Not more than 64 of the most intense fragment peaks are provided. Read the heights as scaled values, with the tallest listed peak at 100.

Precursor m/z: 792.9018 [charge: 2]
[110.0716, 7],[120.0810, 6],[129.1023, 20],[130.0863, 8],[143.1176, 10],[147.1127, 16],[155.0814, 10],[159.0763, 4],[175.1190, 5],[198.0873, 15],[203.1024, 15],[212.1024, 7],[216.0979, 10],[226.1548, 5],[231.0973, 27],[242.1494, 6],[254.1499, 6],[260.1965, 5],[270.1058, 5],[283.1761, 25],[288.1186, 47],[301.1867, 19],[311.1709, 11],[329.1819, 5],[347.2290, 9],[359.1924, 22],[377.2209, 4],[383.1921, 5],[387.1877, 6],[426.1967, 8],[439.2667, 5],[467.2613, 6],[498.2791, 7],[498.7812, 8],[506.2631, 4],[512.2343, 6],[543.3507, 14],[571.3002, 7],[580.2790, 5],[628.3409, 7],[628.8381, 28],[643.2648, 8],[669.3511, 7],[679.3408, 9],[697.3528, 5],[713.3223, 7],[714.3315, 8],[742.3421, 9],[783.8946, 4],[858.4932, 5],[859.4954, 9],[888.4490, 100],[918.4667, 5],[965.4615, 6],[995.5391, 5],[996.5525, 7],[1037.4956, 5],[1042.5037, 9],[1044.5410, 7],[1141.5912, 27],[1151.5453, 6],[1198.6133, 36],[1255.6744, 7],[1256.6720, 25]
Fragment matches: y1+ = 147.1127; y3+ = 377.2209; y4+ = 506.2631; y8+ = 888.4490; y10+ = 1044.5410; y11+ = 1141.5912; y11++ = 571.3002; y12+ = 1198.6133; b2+ = 231.0973; b3+ = 288.1186; b4+ = 387.1877; b8+ = 697.3528; y1-H2O+ = 129.1023; y1-NH3+ = 130.0863; b3-H2O+ = 270.1058; b5-H2O+ = 426.1967; b8-H2O+ = 679.3408; a2+ = 203.1024; a4+ = 359.1924; precursor-H2O++ = 783.8946; int(GP) = 155.0814; int(GPG) = 212.1024; int(VGP) = 254.1499; int(GVGP) = 311.1709; int(VPGE) = 383.1921; int(PGEVE) = 512.2343
Proposed peptide: TEGVGPGVPGEVEMVK
How sure: 99%
Modifications: none; Theoretical neutral mass: 1583.7865 Da; Precursor error: +1.6 ppm; Share of listed intensity explained: 56%; Protein's organism: Homo sapiens; Order taken from the database: T1-E2, G7-V8, P9-V12, M14-V15

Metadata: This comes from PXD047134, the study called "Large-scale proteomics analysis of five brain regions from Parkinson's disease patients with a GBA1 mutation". The origin of the sample is Homo sapiens. Experimental condition: material: brain tissue; clinical group: idiopathic Parkinson's disease. Digestion protease: trypsin. The spectra come from Q Exactive HF, and fragmentation was by HCD.